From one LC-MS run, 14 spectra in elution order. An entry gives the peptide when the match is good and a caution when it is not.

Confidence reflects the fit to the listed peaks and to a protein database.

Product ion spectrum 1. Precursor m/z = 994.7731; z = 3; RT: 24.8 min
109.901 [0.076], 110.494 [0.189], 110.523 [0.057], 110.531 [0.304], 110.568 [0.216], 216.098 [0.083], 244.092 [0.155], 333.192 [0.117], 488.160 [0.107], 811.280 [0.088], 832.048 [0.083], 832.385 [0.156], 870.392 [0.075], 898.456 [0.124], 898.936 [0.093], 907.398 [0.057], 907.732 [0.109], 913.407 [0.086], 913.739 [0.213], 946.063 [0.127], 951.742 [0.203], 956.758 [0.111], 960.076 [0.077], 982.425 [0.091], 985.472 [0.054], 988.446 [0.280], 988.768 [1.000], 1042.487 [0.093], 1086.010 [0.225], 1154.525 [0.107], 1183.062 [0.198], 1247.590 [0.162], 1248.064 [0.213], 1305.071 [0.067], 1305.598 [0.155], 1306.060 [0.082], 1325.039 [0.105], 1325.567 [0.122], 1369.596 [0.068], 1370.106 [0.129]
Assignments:
* 216.098 = a2
* 244.092 = b2
* 333.192 = y2
* 488.160 = b4
* 811.280 = b7
* 870.392 = y23+++
* 898.456 = y15++
* 913.407 = y24+++
* 913.739 = y24+++ iso1
* 985.472 = y17++
* 988.446 = parent-H2O+++
* 988.768 = parent-NH3+++
* 1042.487 = y18++
* 1086.010 = y19++
* 1154.525 = y20++
* 1183.062 = y21++
* 1247.590 = y22++
* 1305.071 = y23++
* 1325.039 = b24++
* 1369.596 = y24++
* 1370.106 = y24++ iso1
ID: NEEDEGHSNSSPRHSEAATAQREEWK as its M+1 isotope
Chance of being right: 0.90

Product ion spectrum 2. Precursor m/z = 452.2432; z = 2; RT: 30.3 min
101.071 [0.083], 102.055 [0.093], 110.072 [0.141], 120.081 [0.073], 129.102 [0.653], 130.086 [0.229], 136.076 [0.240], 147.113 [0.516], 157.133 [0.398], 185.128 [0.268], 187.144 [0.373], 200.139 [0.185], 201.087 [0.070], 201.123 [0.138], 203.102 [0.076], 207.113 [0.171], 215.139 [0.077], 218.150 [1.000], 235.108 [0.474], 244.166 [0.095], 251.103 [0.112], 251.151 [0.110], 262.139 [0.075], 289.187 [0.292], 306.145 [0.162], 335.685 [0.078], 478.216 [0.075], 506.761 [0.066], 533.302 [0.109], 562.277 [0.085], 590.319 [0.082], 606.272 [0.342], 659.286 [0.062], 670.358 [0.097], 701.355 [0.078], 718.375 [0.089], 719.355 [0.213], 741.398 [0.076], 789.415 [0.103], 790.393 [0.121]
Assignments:
* 102.055 = imm E
* 129.102 = y1-H2O
* 130.086 = y1-NH3
* 147.113 = y1
* 157.133 = a2
* 185.128 = b2
* 262.139 = y2
* 478.216 = y4
* 606.272 = y6
* 719.355 = y7
* 790.393 = y8
ID: LAIGASEDK
Chance of being right: 0.99

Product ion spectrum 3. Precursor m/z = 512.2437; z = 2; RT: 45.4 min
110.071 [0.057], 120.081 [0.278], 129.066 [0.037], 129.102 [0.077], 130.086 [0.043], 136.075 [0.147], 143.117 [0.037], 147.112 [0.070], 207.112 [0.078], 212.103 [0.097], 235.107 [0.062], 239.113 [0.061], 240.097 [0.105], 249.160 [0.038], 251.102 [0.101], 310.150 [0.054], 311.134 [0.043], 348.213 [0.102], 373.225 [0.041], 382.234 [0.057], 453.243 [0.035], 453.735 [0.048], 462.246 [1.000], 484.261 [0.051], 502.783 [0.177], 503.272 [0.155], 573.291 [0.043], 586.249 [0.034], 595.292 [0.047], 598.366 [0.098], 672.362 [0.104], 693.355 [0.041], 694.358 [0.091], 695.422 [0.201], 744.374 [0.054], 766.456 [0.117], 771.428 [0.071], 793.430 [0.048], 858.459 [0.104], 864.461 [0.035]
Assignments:
* 129.102 = y1-H2O
* 130.086 = y1-NH3
* 136.075 = imm Y
* 147.112 = y1
* 249.160 = a2
* 503.272 = y4
ID: IYEDPMQK
Chance of being right: 0.45

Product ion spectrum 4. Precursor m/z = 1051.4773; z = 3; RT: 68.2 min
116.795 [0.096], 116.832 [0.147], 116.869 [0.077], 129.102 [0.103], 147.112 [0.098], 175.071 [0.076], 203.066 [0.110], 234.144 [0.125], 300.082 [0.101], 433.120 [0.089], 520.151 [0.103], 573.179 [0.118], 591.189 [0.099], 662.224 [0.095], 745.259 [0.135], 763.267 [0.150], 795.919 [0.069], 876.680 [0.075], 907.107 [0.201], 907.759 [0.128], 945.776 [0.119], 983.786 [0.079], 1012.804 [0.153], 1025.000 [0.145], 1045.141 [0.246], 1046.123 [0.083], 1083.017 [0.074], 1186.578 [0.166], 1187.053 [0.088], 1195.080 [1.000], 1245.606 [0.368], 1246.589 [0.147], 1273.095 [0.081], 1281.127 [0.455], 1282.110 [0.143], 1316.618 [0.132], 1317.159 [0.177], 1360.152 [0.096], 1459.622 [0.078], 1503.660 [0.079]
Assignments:
* 129.102 = y1-H2O
* 147.112 = y1
* 175.071 = a2
* 203.066 = b2
* 234.144 = y2
* 300.082 = b3-H2O
* 433.120 = b4
* 520.151 = b5
* 573.179 = b6-H2O
* 591.189 = b6
* 662.224 = b7
* 745.259 = b8-H2O
* 763.267 = b8
* 795.919 = y15++
* 983.786 = y28+++
* 1012.804 = y29+++
* 1025.000 = y19++
* 1045.141 = parent-H2O+++
* 1186.578 = y22-NH3++
* 1195.080 = y22++
* 1245.606 = y23++
* 1281.127 = y24++
* 1360.152 = y26++
* 1459.622 = b28++
ID: DSDDSAATPQDETVEERGRNEGLSSGTLSK as its M+1 isotope
Chance of being right: 0.90

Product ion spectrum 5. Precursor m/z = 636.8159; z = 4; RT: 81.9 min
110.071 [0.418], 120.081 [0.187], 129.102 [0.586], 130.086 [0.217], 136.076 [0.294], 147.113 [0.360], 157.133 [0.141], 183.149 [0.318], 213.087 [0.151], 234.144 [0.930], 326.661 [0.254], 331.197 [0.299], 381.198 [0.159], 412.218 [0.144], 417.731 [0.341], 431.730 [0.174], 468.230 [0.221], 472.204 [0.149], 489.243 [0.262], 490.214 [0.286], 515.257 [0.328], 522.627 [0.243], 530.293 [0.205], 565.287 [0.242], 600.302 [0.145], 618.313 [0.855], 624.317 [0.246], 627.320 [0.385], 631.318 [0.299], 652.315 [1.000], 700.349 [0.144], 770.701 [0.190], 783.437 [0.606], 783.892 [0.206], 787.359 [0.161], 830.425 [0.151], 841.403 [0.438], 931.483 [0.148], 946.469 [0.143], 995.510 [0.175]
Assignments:
* 110.071 = imm H
* 120.081 = imm F
* 129.102 = y1-H2O
* 130.086 = y1-NH3
* 147.113 = y1
* 213.087 = int(PD)
* 234.144 = y2
* 326.661 = b5++
* 431.730 = b7++
* 489.243 = b8++
* 515.257 = b4
* 624.317 = a5
* 631.318 = y17+++
* 652.315 = b5
* 770.701 = b20+++
* 783.892 = y14++
* 841.403 = y15++
* 946.469 = y17++
ID: RETQHPIDFETSLQRTASPDSK as its M+1 isotope
Chance of being right: 0.90

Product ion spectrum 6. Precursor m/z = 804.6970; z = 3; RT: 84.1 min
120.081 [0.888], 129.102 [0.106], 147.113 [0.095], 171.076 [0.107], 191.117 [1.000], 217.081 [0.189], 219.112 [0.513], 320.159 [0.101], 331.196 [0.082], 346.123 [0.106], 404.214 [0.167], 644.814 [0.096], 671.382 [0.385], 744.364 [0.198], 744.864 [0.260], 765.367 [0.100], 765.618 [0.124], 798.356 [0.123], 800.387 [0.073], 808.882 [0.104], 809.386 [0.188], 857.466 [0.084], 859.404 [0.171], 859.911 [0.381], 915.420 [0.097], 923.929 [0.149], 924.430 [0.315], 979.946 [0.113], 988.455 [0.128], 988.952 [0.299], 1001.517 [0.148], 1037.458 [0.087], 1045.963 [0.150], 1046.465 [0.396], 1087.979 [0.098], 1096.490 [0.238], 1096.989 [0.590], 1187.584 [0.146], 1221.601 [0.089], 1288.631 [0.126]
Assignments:
* 120.081 = imm F
* 129.102 = y1-H2O
* 147.113 = y1
* 191.117 = a2
* 217.081 = int(TD)
* 219.112 = b2
* 320.159 = b3
* 331.196 = y3
* 346.123 = int(TDE)
* 644.814 = y12++
* 671.382 = y6
* 744.364 = y14++
* 744.864 = y14++ iso1
* 798.356 = parent-NH3+++
* 800.387 = y15-NH3++
* 808.882 = y15++
* 809.386 = y15++ iso1
* 857.466 = y7
* 859.404 = y16++
* 859.911 = y16++ iso1
* 915.420 = y17-NH3++
* 923.929 = y17++
* 924.430 = y17++ iso1
* 979.946 = y18-NH3++
* 988.455 = y18++
* 988.952 = y18++ iso1
* 1001.517 = y9
* 1037.458 = y19-NH3++
* 1045.963 = y19++
* 1046.465 = y19++ iso1
* 1087.979 = y20-NH3++
* 1096.490 = y20++
* 1096.989 = y20++ iso1
* 1187.584 = y11
* 1288.631 = y12
ID: AFTDEETEAQTGEGSWPRSPSK as its M+2 isotope
Chance of being right: 0.99

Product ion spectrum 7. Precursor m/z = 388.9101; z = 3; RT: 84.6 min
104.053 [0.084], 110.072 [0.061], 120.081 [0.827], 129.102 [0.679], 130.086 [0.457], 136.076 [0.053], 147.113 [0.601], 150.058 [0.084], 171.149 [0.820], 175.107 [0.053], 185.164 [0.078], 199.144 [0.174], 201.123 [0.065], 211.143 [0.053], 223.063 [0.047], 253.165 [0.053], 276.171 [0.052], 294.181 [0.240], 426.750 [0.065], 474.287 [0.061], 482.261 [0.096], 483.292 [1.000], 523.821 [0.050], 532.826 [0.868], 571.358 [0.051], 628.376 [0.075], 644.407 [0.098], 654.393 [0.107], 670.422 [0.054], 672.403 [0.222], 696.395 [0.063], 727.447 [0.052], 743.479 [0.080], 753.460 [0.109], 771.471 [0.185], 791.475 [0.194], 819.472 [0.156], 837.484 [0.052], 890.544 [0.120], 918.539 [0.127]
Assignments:
* 120.081 = imm F
* 129.102 = y1-H2O
* 130.086 = y1-NH3
* 147.113 = y1
* 171.149 = a2
* 199.144 = b2
* 201.123 = int(LS)
* 276.171 = y2-H2O
* 294.181 = y2
* 426.750 = y7++
* 474.287 = y8-H2O++
* 482.261 = y4
* 483.292 = y8++
* 523.821 = y9-H2O++
* 532.826 = y9++
* 696.395 = y6
ID: VVIRTLSTFK as its M+1 isotope
Chance of being right: 0.99

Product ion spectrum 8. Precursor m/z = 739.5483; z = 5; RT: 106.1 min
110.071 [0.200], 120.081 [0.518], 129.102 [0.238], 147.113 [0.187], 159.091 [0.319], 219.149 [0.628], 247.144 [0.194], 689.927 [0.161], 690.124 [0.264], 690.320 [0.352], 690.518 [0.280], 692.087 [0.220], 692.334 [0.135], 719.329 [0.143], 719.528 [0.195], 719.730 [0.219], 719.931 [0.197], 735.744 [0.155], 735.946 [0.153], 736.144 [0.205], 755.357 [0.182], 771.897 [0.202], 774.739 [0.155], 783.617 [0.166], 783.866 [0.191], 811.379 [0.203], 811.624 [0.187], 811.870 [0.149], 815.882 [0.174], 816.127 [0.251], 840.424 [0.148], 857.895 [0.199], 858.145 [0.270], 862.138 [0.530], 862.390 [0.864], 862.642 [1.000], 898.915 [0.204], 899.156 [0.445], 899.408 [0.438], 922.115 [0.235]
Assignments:
* 110.071 = imm H
* 120.081 = imm F
* 129.102 = y1-H2O
* 147.113 = y1
* 159.091 = imm W
* 219.149 = a2
* 247.144 = b2
* 719.329 = y31^5
* 719.528 = y31^5 iso1
* 719.730 = y31^5 iso2
* 719.931 = y31^5 iso3
* 735.744 = parent-NH3^5
* 735.946 = parent-NH3^5 iso1
* 736.144 = parent-NH3^5 iso2
* 771.897 = y14++
* 840.424 = y15++
* 922.115 = y25+++
ID: VFWENHDPTQGMRQGNDHGTQYRSAIYPTSAK as its M+2 isotope
Chance of being right: 0.55

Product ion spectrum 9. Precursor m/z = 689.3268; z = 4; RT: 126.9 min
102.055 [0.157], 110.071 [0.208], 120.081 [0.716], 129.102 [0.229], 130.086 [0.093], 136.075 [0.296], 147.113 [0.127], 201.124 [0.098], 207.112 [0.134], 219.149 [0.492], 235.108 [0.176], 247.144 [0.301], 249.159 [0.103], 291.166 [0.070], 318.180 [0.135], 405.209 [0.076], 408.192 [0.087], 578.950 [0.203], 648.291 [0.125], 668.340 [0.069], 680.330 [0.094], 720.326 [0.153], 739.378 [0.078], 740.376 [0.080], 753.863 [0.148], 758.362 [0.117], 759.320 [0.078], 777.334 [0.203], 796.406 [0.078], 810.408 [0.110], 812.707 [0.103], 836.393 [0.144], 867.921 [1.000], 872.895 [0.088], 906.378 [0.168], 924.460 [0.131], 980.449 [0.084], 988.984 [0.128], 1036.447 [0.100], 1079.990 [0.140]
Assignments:
* 102.055 = imm E
* 120.081 = imm F
* 129.102 = y1-H2O
* 130.086 = y1-NH3
* 136.075 = imm Y
* 147.113 = y1
* 291.166 = y3
* 318.180 = int(GFL)
* 405.209 = y4
* 578.950 = b14+++
* 648.291 = y6
* 680.330 = b11++
* 753.863 = b12++
* 759.320 = y7-H2O
* 777.334 = y7
* 810.408 = b13++
* 867.921 = b14++
* 906.378 = y8
* 924.460 = b15++
* 988.984 = b16++
ID: PYVDRQNRIC[Carbamidomethyl]GFLDIEENENSGK as its M+1 isotope
Chance of being right: 0.90

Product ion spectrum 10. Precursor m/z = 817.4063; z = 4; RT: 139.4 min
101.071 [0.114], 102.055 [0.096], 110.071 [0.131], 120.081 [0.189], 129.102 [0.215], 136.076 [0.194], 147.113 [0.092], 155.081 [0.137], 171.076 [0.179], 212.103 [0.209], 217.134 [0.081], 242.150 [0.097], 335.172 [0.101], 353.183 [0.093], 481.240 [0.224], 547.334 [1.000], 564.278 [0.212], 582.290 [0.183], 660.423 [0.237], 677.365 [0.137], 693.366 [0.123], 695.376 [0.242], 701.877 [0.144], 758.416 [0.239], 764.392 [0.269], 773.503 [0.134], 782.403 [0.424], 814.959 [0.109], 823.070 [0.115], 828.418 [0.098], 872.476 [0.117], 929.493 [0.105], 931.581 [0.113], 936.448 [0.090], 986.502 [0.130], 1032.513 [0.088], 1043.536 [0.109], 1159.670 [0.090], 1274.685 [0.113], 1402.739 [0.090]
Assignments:
* 101.071 = imm Q
* 102.055 = imm E
* 120.081 = imm F
* 129.102 = y1-H2O
* 147.113 = y1
* 155.081 = b2
* 217.134 = y3-NH3++
* 242.150 = int(IQ)
* 335.172 = b4-H2O
* 353.183 = b4
* 481.240 = b5
* 547.334 = y4
* 564.278 = b6-H2O
* 582.290 = b6
* 660.423 = y5
* 677.365 = b7-H2O
* 693.366 = y12-NH3++
* 695.376 = b7
* 701.877 = y12++
* 758.416 = y13++
* 764.392 = b8-H2O
* 773.503 = y6
* 782.403 = b8
* 814.959 = y14++
* 872.476 = y15++
* 929.493 = y16++
* 931.581 = y8
* 1043.536 = y18++
* 1274.685 = y11
* 1402.739 = y12
ID: PGPTQTLSPN[Deamidated]GENNNDIIQDNNGTIIPFRK as its M+1 isotope
Chance of being right: 0.80

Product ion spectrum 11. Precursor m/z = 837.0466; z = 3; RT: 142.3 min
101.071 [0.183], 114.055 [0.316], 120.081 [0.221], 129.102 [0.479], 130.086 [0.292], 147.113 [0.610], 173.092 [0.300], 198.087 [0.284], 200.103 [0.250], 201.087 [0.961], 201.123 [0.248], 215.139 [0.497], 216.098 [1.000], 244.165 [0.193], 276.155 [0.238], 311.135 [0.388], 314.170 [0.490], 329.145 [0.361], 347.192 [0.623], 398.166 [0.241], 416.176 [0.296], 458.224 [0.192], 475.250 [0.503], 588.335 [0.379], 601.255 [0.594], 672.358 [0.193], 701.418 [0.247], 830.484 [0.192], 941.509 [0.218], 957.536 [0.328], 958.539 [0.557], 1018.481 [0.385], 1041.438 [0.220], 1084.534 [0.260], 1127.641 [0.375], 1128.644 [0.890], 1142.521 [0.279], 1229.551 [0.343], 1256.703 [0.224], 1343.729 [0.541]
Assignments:
* 120.081 = imm F
* 129.102 = y1-H2O
* 130.086 = y1-NH3
* 147.113 = y1
* 173.092 = a2
* 201.087 = b2
* 314.170 = b3
* 1041.438 = y18++
* 1142.521 = y9
* 1229.551 = y10
ID: AEILC[Carbamidomethyl]MGNSFGVSPTMDKEYMK as its M+1 isotope
Chance of being right: 0.90

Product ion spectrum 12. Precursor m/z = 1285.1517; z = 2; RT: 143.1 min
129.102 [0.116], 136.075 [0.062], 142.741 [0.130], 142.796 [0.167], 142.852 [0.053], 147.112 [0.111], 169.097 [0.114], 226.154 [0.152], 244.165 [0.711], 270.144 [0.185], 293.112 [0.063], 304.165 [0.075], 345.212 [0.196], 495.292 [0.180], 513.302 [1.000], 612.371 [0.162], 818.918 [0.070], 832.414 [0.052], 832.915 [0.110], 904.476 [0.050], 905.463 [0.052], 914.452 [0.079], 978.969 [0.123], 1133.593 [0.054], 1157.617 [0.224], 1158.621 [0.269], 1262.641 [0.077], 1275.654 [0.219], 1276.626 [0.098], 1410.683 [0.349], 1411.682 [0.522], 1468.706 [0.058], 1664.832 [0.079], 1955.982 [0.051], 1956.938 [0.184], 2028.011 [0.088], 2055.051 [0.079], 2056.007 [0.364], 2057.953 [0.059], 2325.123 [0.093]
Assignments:
* 129.102 = y1-H2O
* 136.075 = imm Y
* 147.112 = y1
* 169.097 = int(PA)
* 226.154 = y2-H2O
* 244.165 = y2
* 270.144 = int(PAT)
* 293.112 = int(YE)
* 304.165 = b3
* 345.212 = y3
* 495.292 = y5-H2O
* 513.302 = y5
* 612.371 = y6
* 832.915 = b16++
* 904.476 = y8
* 914.452 = b17++
* 978.969 = b18++
* 1133.593 = b11
* 1157.617 = y11
* 1158.621 = y11 iso1
* 1275.654 = parent-H2O++
* 1411.682 = b13
* 1468.706 = b14
* 1664.832 = b16
* 1956.938 = b18
* 2056.007 = b19
* 2325.123 = b22
ID: VFGLQ[Deamidated]GVSRGMYDGPVYEVPATPK as its M+1 isotope
Chance of being right: 0.90

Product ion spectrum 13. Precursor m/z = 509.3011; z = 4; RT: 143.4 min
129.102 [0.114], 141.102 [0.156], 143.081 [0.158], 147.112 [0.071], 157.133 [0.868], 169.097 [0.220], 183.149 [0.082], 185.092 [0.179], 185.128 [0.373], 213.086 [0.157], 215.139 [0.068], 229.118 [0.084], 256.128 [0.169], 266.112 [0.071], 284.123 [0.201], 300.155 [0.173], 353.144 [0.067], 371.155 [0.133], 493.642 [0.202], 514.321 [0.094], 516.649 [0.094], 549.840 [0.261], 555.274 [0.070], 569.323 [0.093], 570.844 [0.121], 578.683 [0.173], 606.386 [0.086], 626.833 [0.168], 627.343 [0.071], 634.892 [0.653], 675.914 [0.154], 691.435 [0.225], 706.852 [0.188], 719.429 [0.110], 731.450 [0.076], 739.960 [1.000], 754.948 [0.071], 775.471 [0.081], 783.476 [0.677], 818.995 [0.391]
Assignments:
* 129.102 = y1-H2O
* 141.102 = int(PA-CO)
* 143.081 = int(AA)
* 147.112 = y1
* 157.133 = a2
* 169.097 = int(PA)
* 185.092 = int(SP)
* 185.128 = b2
* 213.086 = int(DP)
* 229.118 = int(LD)
* 256.128 = int(PAS)
* 284.123 = int(DPA)
* 300.155 = b3
* 371.155 = int(DPAS)
* 493.642 = y14+++
* 514.321 = y9++
* 549.840 = y10++
* 555.274 = b6
* 578.683 = y17+++
* 606.386 = y11++
* 634.892 = y12++
* 691.435 = y13++
* 731.450 = y14-NH3++
* 739.960 = y14++
* 783.476 = y15++
* 818.995 = y16++
ID: ALDPASPLGLALAARERALK as its M+1 isotope
Chance of being right: 0.99

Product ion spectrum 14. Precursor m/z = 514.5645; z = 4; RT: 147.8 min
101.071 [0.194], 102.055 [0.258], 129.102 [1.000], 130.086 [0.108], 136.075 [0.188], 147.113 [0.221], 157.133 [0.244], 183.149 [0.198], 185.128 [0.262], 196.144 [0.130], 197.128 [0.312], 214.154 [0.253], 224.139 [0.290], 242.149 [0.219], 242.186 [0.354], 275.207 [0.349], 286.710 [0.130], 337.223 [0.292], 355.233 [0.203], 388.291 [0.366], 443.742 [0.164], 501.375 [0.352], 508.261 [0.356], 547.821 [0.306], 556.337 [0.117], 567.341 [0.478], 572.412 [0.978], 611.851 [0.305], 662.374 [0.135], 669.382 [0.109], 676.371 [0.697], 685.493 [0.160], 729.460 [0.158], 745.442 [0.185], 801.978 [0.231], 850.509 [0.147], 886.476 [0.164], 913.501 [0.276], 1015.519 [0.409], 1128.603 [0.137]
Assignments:
* 101.071 = a1
* 102.055 = imm E
* 129.102 = y1-H2O
* 130.086 = y1-NH3
* 136.075 = imm Y
* 147.113 = y1
* 157.133 = int(IA-CO)
* 185.128 = int(IA)
* 214.154 = a2
* 224.139 = b2-H2O
* 242.149 = b2
* 242.186 = int(LK)
* 275.207 = y2
* 286.710 = y5++
* 337.223 = b3-H2O
* 355.233 = b3
* 388.291 = y3
* 501.375 = y4
* 547.821 = b9-H2O++
* 567.341 = y14+++
* 572.412 = y5
* 611.851 = b10-H2O++
* 676.371 = b11-H2O++
* 685.493 = y6
* 745.442 = y12++
* 801.978 = y13++
* 850.509 = b7
ID: QLLPLERVYQEIAILKK as its M+1 isotope
Chance of being right: 0.99

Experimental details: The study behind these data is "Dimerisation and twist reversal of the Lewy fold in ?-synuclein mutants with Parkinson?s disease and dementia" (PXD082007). Material from Homo sapiens was analysed. Experimental condition: material: brain; extract: sarkosyl-insoluble fraction; method: label-free LC-MS/MS, Q Exactive Plus. Peptides were generated by digestion with trypsin. Ions fragmented via HCD.